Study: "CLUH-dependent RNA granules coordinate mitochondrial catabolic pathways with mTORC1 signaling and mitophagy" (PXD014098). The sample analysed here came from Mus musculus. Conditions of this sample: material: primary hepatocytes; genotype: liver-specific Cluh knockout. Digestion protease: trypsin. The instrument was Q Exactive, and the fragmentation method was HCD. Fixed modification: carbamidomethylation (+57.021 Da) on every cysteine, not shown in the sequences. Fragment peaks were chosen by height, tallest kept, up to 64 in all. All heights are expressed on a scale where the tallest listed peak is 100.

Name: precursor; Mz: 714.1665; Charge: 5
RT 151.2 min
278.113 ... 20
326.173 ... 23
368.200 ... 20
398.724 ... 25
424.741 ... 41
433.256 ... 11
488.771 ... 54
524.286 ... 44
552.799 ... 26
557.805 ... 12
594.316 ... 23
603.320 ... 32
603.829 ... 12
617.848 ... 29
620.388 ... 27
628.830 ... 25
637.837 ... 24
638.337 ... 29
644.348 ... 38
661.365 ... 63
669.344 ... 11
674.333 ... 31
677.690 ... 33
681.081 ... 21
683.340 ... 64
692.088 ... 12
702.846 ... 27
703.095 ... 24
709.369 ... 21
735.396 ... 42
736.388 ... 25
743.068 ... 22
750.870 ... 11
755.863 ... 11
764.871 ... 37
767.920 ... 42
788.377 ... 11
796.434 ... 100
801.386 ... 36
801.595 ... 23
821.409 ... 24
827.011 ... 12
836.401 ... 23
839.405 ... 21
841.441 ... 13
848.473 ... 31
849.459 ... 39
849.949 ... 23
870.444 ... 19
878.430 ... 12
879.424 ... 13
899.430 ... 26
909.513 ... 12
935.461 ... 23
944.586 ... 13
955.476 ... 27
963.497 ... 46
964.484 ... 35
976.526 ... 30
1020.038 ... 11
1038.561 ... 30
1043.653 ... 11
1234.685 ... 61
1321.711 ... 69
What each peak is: 796.434: y7; 398.724: y7++; 909.513: y8; 1038.561: y9; 1234.685: y11; 617.848: y11++; 1321.711: y12; 661.365: y12++; 767.920: y14++; 849.459: y15++; 963.497: y17++; 1020.038: y18++; 735.396: b7; 368.200: b7++; 848.473: b8; 424.741: b8++; 976.526: b9; 488.771: b9++; 524.286: b10++; 552.799: b11++; 603.320: b12++; 683.340: b13++; 764.871: b14++; 821.409: b15++; 878.430: b16++; 935.461: b17++; 594.316: b12-H2O++; 674.333: b13-H2O++; 755.863: b14-H2O++; 278.113: int NY; 326.173: int PVE
Matches:
#1 AHRVAAELQAGTCYINNYNVSPVELPFGGYKK (99%)
Mods: only the fixed ones | Chemical formula: C160H244N44O47S | Error: +5.2 ppm | Intensity explained: 62% | Protein match: 4-trimethylaminobutyraldehyde dehydrogenase (Aldh9a1, Q9JLJ2) | Protein positions: 431-462 | Protein's organism: Mus musculus | Measured neutral mass: 3565.796 Da | Stretches of unproven order: A1-E7, N19-V20, P22-V23, P26-K32